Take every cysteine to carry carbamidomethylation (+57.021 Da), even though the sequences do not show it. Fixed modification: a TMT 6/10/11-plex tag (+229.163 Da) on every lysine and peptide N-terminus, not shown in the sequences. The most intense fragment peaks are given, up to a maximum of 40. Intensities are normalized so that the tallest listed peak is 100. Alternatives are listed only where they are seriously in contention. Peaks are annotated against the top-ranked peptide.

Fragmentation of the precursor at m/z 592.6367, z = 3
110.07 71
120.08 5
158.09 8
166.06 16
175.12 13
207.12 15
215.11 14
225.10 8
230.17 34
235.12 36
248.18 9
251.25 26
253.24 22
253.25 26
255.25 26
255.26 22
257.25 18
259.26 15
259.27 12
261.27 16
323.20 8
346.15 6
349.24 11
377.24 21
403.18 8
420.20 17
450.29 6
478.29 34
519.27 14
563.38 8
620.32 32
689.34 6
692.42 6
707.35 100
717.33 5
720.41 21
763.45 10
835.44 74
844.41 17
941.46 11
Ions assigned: 175.12 -> y1 +R, 420.20 -> y4 +GMG, 519.27 -> y5 +V, 620.32 -> y6 +T, 707.35 -> y7 +S, 844.41 -> y8 +H, 941.46 -> y9 +P, 377.24 -> b1 +F, 478.29 -> b2 +T, 720.41 -> b4 +LE, 835.44 -> b5 +D, 158.09 -> y1-NH3, 215.11 -> y2-NH3, 346.15 -> y3-NH3, 403.18 -> y4-NH3, 689.34 -> y7-H2O, 349.24 -> a1, 450.29 -> a2, 563.38 -> a3, 692.42 -> a4, 207.12 -> internal PH-CO, 225.10 -> internal HS, 235.12 -> internal PH, 110.07 -> H immonium, 120.08 -> F immonium, 230.17 -> intact tag
Suggested sequence: FTLEDPHSTVGMGR
Conf.: confident, 99%
Chemical formula: C74[13C]4H123N20[15N]O24S | Error: +0.4 ppm | Share of listed intensity explained: 72% | Bonds covered: 10 of 13 | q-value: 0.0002 | From protein: Uncharacterized protein (MGAL_10B016888, A0A8B6EW25) | Protein's organism: Mytilus galloprovincialis | Measured neutral mass: 1774.888 Da | Order not shown by the fragments: L3-E4, G11-G13

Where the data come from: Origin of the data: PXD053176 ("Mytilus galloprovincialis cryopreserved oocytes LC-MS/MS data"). Species sampled: Mytilus galloprovincialis. Sample conditions: material: oocytes; multiplexed conditions: seawater control, DMSO 1.5 M, ethylene glycol 1.5 M, each cryoprotectant with flash freezing or monitored slow freezing; fraction: 6. The protease here was trypsin. The measurements were made on LTQ Orbitrap Elite.